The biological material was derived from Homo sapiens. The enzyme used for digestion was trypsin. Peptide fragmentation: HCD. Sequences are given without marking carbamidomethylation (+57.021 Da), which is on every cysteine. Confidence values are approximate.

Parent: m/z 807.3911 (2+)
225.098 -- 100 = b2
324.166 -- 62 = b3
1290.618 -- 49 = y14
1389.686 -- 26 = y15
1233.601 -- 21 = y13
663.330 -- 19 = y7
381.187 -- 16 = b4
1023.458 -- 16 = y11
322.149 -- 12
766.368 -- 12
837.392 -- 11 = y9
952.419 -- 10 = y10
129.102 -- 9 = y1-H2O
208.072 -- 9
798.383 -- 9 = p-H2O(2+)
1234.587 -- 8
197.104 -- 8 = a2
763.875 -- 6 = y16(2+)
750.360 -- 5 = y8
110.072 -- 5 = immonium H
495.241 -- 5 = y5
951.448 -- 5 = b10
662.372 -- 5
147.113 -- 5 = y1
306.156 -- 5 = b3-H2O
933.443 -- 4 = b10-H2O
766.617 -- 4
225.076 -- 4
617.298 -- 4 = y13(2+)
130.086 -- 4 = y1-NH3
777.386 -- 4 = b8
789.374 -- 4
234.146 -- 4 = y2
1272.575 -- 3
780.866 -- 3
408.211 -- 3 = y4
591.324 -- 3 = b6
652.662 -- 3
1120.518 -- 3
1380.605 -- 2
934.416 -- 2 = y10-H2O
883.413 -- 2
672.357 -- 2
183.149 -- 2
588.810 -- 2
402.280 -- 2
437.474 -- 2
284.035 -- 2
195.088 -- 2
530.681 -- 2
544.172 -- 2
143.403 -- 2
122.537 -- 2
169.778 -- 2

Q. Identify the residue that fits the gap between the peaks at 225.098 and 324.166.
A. Between the peaks lies a gap of 99.068, matching valine (V), for which the residue mass is 99.068.

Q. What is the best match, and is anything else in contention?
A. SHVGPIADSSPASSSSK [almost certain, 99%]

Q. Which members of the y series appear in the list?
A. y1, y2, y4, y5, y7, y8, y9, y10, y11, y13, y14, y15 and y16.

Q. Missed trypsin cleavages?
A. Missed cleavages: none.

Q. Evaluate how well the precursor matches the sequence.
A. Error in ppm: -1.0 (calculated m/z 807.3919).

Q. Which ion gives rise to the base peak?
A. m/z 225.098, ion b2, the first 2 residues (SH), charge 1+.